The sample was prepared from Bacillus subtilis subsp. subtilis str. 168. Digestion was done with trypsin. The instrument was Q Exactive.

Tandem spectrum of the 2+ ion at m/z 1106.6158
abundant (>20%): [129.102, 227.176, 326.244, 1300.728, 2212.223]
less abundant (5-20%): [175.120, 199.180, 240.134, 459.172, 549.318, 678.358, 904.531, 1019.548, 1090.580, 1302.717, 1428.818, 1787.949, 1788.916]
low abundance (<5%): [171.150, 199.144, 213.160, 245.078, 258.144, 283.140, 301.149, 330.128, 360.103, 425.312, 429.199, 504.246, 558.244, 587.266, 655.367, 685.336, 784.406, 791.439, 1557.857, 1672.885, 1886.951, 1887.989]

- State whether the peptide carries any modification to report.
  None.

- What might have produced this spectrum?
  ILVVDDEKPIADILEFNLR (confidence 0.99)

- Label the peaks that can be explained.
  171.150  VV-28 internal
175.120  y1
199.144  VV internal
199.180  a2
213.160  LV internal
227.176  b2
240.134  EK-18 internal
245.078  DE internal
258.144  EK internal
326.244  b3
330.128  VDD internal
360.103  DDE internal
425.312  b4
429.199  VVDD internal
459.172  VDDE internal
504.246  LEFN internal
549.318  y4
655.367  b6
678.358  y5
784.406  b7
791.439  y6
904.531  y7
1019.548  y8
1090.580  y9
1300.728  y11
1428.818  y12
1557.857  y13
1672.885  y14
1787.949  y15
1886.951  y16
2212.223  parent

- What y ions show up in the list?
  y1, y4, y5, y6, y7, y8, y9, y11, y12, y13, y14, y15 and y16.

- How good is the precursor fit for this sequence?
  The calculated m/z comes out at 1106.6148, for an error of +0.9 ppm.